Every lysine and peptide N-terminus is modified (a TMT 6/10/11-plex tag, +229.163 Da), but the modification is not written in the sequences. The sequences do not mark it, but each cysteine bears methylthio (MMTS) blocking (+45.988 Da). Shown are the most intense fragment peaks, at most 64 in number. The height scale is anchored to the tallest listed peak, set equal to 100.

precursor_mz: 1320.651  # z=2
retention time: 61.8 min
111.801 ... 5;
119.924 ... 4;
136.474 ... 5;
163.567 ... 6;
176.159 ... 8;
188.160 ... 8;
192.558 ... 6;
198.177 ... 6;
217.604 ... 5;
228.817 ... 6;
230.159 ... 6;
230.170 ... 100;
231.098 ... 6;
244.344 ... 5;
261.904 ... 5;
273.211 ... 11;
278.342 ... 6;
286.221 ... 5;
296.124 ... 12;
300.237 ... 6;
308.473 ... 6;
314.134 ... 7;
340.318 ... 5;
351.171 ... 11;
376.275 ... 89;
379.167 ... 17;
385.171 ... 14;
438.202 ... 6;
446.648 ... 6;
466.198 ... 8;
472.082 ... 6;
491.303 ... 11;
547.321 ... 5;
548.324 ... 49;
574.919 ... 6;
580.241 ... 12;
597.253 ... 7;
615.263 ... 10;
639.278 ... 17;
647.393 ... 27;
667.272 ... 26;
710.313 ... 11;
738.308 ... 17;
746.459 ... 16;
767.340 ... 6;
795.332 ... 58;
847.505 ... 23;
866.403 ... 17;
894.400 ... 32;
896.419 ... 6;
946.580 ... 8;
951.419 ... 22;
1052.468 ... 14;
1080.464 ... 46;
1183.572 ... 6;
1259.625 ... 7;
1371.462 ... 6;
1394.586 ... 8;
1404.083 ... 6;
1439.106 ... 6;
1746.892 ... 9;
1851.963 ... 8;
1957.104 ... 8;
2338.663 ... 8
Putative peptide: CSNSAGVGEPSEATEVTVVGDK
Confidence in the match: 99%
Molecular formula: C103[13C]8H184N26[15N]2O41S2
Monoisotopic mass: 2639.2824 Da
Explained intensity: 77%
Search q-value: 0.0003
Source protein: Myomesin-1 (MYOM1, A0A5F9DAG5)
Order not shown by the fragments: P10-E15
Peak identities: 230.170 = cleaved tag | 376.275 = y1 | 795.332 = b6 | 548.324 = y3 | 1080.464 = b9 | 894.400 = b7 | 647.393 = y4 | 667.272 = b4 | 847.505 = y6 | 951.419 = b8 | 866.403 = a7 | 379.167 = b1 | 738.308 = b5 | 639.278 = a4 | 746.459 = y5 | 1052.468 = a9 | 385.171 = internal-PSEA | 580.241 = b3 | 296.124 = internal-EPS-18 | 491.303 = y2 | 710.313 = a5 | 351.171 = a1 | 615.263 = internal-PSEATE | 1746.892 = y15 | 466.198 = b2 | 946.580 = y7 | 314.134 = internal-EPS | 767.340 = a6 | 231.098 = internal-TE | 438.202 = a2

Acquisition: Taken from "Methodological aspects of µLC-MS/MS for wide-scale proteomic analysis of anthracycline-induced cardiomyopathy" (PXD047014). Species: Oryctolagus cuniculus. Sample conditions: strain: New Zealand White; material: left ventricular myocardium; tmt channels: daunorubicin-treated and saline control, 3 animals each. Protease: trypsin. Fragment spectra were generated by HCD and measured on Q Exactive.